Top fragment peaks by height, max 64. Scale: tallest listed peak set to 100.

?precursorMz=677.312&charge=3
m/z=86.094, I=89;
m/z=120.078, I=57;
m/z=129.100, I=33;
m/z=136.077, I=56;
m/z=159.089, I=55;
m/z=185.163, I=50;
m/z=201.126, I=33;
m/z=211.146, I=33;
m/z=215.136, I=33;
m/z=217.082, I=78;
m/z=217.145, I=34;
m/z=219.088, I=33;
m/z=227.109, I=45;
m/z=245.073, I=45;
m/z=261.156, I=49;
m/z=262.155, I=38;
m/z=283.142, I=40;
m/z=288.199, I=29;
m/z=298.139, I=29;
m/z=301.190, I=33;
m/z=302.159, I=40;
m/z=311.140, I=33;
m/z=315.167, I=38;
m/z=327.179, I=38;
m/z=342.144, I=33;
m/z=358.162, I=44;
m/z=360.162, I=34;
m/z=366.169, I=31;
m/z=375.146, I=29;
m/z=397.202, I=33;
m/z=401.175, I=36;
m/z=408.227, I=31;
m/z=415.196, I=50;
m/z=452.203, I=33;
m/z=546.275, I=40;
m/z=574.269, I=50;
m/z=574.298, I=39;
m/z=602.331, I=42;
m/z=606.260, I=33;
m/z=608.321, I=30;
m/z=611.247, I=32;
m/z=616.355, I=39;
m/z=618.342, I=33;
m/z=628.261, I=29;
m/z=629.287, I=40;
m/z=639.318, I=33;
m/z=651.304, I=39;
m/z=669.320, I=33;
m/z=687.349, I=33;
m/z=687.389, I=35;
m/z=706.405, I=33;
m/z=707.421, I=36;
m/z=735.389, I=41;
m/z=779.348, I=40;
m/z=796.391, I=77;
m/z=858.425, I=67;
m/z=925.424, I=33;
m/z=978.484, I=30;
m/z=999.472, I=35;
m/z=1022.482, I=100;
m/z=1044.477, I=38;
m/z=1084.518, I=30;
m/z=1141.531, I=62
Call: DELPYTFAAPESYEELR
Est. probability: 0.90
Formula: C92H132N20O32 | Theoretical neutral mass: 2028.9317 Da | Backbone bonds with an ion: 6 of 16 | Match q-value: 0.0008 | From protein: Nucleolar protein 14 (NOP14, P78316) | Location: 420-436 | Observed mass: 2028.914 Da | Order taken from the database: D1-E2, P4-A9, S12-E15, L16-R17
Fragment assignments: 1022.482 y8, 86.094 L/I immonium, 217.082 a2, 796.391 y6, 120.078 F immonium, 136.077 Y immonium, 574.269 y10-NH3 2+, 245.073 b2, 358.162 b3, 779.348 y6-NH3, 925.424 y7, 288.199 y2, 298.139 int. APE

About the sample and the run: This one is from Homo sapiens. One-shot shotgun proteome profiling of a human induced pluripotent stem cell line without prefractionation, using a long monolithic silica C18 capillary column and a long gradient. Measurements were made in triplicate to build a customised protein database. Conditions of this sample: strain: 201B7 induced pluripotent stem cell line (passage 32); material: cell lysate tryptic digest. The digest was prepared with trypsin. The experiment used TripleTOF 5600 as its mass spectrometer.